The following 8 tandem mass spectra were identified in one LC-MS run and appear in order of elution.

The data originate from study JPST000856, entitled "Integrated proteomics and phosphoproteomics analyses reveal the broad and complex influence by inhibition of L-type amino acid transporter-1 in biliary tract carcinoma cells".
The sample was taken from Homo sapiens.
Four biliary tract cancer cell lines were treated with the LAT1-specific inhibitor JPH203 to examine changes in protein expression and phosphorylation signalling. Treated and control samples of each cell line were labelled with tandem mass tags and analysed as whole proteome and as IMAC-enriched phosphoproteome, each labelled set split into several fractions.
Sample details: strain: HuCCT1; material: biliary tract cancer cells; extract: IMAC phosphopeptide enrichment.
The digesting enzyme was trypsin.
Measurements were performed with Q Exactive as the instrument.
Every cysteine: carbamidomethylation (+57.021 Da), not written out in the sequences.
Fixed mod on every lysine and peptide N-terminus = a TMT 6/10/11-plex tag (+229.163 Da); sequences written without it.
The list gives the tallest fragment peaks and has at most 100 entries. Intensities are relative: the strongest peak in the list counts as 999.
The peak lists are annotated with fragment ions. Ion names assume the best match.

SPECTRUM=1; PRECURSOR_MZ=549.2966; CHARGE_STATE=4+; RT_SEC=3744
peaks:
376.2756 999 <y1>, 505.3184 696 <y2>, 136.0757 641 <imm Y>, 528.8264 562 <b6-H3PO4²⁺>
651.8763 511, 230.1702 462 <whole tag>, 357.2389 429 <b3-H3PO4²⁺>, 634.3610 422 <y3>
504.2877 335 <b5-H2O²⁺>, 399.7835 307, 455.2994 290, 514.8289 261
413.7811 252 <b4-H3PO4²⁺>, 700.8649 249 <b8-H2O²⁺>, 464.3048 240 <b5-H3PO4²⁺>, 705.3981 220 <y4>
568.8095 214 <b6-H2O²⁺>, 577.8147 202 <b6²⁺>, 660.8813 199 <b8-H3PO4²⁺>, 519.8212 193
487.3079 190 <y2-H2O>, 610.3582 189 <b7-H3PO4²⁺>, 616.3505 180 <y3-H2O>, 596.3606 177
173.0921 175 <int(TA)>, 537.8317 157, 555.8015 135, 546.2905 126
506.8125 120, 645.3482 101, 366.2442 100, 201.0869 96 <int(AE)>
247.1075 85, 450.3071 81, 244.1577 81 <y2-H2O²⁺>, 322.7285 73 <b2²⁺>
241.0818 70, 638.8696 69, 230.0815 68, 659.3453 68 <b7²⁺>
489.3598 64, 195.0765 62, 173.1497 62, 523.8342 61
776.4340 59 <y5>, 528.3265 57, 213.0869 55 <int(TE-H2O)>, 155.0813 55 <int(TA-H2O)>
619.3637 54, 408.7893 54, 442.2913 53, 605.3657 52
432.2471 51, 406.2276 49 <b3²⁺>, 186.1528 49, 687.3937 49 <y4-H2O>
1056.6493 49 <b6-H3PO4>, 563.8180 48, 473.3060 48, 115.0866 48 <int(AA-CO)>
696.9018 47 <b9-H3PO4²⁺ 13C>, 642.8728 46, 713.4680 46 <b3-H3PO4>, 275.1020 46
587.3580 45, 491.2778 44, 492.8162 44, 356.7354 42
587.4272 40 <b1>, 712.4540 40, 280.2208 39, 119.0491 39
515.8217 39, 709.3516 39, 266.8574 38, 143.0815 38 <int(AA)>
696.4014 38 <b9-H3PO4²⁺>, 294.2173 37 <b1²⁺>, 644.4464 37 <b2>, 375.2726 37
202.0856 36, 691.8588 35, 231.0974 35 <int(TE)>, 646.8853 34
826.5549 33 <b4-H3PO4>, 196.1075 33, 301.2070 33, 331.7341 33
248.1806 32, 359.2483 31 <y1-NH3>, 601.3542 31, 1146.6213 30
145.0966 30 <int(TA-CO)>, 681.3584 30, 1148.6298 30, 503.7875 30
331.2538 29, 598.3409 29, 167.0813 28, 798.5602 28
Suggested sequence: KGS(+79.97)ITEYTAAEEK
Probability correct: 99%
Competing matches: none in contention

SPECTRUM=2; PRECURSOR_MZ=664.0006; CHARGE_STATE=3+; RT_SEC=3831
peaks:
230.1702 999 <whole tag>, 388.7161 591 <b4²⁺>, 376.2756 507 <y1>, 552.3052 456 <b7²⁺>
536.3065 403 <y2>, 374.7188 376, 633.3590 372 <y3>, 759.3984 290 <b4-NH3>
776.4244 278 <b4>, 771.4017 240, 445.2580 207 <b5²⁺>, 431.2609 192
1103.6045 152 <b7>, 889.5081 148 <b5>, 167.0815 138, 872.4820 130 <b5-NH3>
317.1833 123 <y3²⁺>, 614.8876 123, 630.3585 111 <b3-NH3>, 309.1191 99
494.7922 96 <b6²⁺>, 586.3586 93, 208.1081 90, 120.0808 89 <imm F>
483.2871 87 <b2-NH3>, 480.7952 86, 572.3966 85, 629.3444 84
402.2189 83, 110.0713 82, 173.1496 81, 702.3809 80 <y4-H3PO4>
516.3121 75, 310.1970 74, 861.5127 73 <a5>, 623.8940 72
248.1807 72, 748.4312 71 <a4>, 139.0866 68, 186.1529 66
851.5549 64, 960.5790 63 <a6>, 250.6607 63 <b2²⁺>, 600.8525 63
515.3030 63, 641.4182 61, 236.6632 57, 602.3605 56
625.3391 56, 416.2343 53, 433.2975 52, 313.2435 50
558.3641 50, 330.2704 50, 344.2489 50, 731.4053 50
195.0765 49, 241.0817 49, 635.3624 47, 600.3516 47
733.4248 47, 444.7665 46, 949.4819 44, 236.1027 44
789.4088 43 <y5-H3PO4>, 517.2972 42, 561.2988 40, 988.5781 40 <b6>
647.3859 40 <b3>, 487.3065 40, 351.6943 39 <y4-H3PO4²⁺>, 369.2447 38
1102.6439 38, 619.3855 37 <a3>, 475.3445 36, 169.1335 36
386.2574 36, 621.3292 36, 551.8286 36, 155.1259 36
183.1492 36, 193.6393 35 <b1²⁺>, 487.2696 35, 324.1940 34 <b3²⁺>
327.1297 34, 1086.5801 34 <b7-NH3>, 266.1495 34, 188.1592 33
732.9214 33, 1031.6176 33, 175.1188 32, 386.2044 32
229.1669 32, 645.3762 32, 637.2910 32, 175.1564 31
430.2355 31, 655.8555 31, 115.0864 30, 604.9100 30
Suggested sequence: RNFELVDSS(+79.97)PCK
Probability correct: 95%
Competing matches: none in contention

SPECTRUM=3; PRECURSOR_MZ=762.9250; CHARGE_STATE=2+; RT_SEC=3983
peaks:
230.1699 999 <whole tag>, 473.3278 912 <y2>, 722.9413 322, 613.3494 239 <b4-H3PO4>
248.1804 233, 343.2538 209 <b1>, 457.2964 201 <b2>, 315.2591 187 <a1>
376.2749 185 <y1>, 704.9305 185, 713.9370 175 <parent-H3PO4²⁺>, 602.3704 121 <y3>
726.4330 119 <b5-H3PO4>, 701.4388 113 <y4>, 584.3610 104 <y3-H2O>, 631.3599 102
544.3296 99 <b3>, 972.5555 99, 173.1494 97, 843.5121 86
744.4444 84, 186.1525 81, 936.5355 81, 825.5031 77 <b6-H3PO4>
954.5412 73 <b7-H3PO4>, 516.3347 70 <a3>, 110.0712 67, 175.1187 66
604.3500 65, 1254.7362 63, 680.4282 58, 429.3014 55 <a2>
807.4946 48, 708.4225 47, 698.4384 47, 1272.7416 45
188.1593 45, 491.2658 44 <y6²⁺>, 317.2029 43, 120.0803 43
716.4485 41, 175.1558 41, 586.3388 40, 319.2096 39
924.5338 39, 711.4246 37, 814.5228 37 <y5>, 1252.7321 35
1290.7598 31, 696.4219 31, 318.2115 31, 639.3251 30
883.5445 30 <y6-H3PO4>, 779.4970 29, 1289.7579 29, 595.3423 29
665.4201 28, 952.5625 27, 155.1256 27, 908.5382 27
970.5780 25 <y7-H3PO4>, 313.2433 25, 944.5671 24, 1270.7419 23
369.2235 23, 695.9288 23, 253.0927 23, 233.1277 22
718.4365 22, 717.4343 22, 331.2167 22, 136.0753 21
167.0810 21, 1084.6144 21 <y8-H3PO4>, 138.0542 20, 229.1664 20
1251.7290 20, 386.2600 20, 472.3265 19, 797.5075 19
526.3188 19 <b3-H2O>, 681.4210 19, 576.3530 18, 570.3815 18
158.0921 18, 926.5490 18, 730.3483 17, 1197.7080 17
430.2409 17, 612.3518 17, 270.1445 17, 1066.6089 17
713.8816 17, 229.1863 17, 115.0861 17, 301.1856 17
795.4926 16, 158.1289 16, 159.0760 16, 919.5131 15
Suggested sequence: LNSS(+79.97)IVEPK
Probability correct: 98%
Competing matches: none in contention

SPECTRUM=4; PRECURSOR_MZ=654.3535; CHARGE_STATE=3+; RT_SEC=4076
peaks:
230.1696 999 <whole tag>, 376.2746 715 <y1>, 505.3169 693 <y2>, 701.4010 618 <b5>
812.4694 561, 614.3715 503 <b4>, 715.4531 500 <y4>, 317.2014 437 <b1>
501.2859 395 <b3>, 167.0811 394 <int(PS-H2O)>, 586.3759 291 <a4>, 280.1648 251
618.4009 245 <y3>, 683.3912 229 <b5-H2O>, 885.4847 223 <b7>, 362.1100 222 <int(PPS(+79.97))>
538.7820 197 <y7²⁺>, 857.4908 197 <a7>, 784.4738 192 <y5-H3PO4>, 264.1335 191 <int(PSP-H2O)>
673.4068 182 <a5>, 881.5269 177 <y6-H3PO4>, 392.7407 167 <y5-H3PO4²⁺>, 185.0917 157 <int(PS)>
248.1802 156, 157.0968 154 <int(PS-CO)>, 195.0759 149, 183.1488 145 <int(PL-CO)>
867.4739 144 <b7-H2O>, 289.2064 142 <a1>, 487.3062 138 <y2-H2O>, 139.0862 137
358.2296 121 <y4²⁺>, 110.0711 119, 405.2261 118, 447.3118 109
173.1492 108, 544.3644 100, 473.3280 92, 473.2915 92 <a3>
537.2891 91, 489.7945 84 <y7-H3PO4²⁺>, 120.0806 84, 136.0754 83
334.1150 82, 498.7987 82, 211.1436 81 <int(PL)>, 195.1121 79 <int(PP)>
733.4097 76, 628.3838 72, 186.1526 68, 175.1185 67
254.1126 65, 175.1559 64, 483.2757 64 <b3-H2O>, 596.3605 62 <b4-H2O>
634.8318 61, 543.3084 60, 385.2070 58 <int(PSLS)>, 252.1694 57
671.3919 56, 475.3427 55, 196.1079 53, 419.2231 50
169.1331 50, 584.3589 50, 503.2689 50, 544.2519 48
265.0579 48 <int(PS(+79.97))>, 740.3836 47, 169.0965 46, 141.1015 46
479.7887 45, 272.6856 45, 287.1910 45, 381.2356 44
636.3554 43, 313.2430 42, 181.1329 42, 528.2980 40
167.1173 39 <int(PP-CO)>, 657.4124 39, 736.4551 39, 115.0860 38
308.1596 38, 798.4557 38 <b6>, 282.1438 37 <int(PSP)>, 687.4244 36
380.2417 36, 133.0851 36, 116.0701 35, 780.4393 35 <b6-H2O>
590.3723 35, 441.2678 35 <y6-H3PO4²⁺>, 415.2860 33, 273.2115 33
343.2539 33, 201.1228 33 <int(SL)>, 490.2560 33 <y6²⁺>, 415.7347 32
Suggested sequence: SPSLSPSPPS(+79.97)PLEK
Probability correct: 99%
Competing matches: none in contention

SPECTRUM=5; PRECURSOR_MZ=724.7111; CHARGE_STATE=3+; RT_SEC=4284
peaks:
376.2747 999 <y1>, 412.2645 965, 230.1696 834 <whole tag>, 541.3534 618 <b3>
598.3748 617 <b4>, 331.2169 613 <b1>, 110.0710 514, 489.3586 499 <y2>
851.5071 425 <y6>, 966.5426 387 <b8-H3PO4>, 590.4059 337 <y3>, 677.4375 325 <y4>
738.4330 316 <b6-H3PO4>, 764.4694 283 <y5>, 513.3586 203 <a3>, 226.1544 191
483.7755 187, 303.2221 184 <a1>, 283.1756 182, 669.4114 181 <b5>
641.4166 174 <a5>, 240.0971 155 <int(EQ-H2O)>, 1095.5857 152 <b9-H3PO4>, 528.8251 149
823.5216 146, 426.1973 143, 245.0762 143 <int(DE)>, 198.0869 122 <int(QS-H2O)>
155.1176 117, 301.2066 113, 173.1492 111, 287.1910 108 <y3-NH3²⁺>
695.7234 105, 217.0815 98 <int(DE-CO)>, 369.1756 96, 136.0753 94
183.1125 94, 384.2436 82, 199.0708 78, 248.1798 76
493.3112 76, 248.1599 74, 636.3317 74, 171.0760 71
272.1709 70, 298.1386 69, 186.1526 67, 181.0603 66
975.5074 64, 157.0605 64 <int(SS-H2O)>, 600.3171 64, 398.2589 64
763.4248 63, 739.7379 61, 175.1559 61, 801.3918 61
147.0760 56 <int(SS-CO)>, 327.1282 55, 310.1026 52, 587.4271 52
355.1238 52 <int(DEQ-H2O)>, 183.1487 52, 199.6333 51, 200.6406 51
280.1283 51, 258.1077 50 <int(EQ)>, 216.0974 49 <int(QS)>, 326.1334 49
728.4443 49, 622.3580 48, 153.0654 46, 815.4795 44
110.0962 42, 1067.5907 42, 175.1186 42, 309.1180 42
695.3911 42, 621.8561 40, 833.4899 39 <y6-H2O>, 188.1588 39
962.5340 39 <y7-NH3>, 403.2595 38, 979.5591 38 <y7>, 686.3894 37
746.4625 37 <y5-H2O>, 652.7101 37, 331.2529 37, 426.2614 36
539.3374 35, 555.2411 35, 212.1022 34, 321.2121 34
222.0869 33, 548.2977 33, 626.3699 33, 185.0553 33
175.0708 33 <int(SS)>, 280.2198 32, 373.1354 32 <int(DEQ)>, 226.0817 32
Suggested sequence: TPLGAS(+79.97)LDEQSSSTLK
Probability correct: 99%
Competing matches: none in contention

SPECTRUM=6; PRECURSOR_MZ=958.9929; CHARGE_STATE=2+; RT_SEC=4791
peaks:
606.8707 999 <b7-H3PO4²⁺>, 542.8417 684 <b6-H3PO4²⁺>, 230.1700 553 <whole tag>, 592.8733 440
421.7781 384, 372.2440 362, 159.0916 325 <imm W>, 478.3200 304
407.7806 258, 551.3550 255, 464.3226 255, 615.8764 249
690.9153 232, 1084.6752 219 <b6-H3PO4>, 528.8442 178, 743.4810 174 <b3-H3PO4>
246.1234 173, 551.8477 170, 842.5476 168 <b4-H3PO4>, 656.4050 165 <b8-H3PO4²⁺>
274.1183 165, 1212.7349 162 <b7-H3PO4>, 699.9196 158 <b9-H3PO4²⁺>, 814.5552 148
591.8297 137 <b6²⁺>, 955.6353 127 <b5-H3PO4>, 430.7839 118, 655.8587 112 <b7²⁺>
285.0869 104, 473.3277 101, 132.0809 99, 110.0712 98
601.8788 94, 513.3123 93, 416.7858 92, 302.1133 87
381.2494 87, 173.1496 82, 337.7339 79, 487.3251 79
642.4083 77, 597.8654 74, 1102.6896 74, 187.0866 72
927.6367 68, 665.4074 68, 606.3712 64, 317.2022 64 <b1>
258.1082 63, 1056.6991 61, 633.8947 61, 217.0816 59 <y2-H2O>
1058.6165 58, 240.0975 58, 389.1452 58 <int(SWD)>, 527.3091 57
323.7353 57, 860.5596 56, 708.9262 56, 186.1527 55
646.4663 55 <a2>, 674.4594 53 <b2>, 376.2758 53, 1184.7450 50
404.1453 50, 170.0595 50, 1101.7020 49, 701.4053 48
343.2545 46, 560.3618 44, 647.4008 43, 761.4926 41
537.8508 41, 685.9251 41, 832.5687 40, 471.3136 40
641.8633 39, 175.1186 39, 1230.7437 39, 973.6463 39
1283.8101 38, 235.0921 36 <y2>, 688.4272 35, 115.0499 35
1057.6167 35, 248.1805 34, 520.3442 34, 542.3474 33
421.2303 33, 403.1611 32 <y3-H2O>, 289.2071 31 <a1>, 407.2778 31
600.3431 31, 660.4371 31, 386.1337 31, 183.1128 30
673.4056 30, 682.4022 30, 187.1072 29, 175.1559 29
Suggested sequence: SKS(+79.97)VIEQVSWDT
Probability correct: 95%
Competing matches: none in contention

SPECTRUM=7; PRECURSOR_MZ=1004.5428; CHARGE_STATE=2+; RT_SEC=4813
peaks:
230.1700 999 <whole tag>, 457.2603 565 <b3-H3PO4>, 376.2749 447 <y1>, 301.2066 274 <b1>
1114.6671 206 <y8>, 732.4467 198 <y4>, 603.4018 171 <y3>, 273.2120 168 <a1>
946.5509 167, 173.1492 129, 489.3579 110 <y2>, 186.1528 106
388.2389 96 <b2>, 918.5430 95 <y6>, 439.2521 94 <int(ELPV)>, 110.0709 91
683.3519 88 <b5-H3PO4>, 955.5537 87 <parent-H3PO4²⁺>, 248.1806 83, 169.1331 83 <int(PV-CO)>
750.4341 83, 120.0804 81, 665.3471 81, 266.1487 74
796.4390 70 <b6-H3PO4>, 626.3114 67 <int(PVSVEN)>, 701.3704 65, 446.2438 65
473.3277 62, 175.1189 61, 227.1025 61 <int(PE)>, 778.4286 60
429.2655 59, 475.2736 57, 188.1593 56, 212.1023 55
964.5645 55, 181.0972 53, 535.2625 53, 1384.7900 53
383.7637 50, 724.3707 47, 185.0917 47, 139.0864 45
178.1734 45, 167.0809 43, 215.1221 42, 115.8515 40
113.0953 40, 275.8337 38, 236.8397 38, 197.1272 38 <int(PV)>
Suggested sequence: ASS(+79.97)PELPVSVENIK
Probability correct: 99%
Competing matches: none in contention

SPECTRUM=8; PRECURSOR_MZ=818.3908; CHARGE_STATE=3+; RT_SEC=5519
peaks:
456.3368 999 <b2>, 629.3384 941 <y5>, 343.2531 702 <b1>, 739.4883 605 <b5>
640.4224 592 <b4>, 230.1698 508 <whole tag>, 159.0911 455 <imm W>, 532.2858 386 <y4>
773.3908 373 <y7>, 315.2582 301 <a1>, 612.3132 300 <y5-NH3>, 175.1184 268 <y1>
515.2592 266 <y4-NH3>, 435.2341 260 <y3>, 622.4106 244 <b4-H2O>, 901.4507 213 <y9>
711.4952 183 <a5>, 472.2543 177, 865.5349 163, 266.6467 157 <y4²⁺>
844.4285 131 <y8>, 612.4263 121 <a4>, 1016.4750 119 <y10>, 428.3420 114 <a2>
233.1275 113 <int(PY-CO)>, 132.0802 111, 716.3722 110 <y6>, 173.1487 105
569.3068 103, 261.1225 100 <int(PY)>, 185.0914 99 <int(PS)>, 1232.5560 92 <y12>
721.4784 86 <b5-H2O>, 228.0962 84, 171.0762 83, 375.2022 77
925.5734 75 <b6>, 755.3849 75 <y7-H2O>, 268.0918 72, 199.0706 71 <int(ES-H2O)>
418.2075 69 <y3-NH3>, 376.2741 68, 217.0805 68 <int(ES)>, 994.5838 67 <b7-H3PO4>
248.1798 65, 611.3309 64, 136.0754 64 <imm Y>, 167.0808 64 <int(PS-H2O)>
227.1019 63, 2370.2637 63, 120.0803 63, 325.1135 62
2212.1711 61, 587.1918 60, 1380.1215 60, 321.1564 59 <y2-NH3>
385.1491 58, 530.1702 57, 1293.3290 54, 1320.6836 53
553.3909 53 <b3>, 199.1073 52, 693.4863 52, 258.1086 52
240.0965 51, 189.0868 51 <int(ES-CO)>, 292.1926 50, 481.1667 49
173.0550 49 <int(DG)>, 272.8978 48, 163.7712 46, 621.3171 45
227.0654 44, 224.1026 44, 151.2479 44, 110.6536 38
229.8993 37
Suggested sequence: LLPSVWS(+79.97)ESEDGAGSPPPYR
Probability correct: 90%
Competing matches: LLPSVWSES(+79.97)EDGAGSPPPYR (prob. 10%)